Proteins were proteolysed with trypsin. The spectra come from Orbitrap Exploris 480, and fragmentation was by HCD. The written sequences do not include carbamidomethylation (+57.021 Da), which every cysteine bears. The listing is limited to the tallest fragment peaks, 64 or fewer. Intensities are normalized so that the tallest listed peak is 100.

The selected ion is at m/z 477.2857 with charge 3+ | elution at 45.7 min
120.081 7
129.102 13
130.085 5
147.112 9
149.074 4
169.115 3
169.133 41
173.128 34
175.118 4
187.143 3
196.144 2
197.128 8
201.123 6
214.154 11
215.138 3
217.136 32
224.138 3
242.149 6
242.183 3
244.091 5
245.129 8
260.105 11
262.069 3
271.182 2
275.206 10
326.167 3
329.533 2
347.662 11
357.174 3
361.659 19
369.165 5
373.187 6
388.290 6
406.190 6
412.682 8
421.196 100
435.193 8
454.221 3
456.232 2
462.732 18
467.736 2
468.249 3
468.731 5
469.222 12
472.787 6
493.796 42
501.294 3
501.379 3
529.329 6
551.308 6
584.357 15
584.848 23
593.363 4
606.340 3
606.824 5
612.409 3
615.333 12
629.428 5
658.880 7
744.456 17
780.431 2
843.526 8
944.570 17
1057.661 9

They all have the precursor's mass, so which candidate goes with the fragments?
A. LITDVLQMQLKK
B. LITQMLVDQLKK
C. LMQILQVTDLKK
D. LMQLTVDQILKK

Option D: LMQLTVDQILKK.

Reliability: 99%
Marked peaks:
129.102,y(1)-H2O
130.085,y(1)-NH3
147.112,y(1)
217.136,a(2)
245.129,b(2)
275.206,y(2)
357.174,internal-DQI
373.187,b(3)
388.290,y(3)
472.787,y(8)++
501.379,y(4)
529.329,y(9)++
584.357,y(10)-H2O++
584.848,y(10)-NH3++
593.363,y(10)++
612.409,y(5)-NH3
629.428,y(5)
658.880,y(11)++
744.456,y(6)
843.526,y(7)
944.570,y(8)
1057.661,y(9)